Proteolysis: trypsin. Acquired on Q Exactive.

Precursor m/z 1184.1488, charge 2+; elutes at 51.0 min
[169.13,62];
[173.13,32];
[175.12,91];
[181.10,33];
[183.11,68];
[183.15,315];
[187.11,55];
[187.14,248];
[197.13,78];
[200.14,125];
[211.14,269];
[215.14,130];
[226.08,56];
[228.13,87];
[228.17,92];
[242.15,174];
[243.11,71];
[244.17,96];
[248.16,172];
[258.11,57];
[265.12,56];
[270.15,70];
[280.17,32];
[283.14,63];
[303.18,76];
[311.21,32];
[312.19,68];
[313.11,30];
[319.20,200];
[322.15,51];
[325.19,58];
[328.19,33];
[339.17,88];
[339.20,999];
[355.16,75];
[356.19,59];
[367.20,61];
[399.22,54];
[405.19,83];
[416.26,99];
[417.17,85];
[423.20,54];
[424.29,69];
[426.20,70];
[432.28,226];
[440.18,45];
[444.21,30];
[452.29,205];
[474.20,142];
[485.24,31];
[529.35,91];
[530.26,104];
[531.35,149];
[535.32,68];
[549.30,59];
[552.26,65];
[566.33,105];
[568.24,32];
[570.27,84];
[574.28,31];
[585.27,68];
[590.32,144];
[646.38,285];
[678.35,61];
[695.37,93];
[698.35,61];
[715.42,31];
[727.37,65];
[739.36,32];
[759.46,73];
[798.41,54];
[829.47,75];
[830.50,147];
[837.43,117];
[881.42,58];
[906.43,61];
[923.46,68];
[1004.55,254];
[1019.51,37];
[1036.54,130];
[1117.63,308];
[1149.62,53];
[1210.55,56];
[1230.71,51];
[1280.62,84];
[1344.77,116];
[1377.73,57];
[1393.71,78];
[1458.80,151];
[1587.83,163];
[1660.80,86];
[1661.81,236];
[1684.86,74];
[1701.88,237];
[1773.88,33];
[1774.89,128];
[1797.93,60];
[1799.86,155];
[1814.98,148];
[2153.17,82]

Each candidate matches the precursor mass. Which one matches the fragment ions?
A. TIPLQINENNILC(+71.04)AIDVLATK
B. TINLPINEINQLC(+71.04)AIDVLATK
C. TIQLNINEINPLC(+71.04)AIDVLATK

Pick A, TIPLQINENNILC(+71.04)AIDVLATK. Matched fragment ions of the b and y series: 18 for A, 11 for B and 11 for C.

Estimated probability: 90%
What each peak is:
y_2: 248.16
y_3: 319.20
y_4: 432.28
y_5: 531.35
y_6: 646.38
y_7: 759.46
y_8: 830.50
y_9: 1004.55
y_10: 1117.63
y_11: 1230.71
y_12: 1344.77
y_13: 1458.80
y_14: 1587.83
y_15: 1701.88
y_16: 1814.98
y_19: 2153.17
b_2: 215.14
b_3: 312.19
y_15-NH3: 1684.86
y_16-NH3: 1797.93
b_2-H2O: 197.13
b_5-H2O: 535.32
a_2: 187.14
int(IDV): 328.19
int(PLQ): 339.20
int(QIN): 356.19
int(AIDV): 399.22
int(IPLQ): 452.29
int(C(+71.04)AID): 474.20
int(QINE): 485.24
int(PLQIN): 566.33
int(PLQINE): 695.37